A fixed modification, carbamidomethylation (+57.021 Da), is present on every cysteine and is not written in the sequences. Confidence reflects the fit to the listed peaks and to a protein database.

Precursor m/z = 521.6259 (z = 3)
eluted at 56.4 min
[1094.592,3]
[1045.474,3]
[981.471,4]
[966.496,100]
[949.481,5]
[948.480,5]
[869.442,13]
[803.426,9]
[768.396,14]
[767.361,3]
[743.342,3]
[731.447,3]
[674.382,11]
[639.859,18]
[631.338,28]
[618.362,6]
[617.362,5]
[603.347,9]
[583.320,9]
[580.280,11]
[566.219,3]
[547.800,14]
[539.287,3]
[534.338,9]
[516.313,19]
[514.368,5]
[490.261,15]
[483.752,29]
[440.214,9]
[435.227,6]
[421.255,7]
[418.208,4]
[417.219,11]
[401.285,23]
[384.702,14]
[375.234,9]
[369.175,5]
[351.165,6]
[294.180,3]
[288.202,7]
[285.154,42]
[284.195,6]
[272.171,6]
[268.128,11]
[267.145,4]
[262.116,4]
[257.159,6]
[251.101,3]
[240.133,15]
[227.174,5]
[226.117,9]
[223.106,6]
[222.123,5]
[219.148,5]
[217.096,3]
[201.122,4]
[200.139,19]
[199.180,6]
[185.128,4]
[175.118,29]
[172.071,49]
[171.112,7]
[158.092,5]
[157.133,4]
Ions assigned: no ion series assigned
Best match: unassigned
Measured neutral mass: 1561.856 Da

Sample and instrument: Protease used: trypsin. The instrument used was Q Exactive.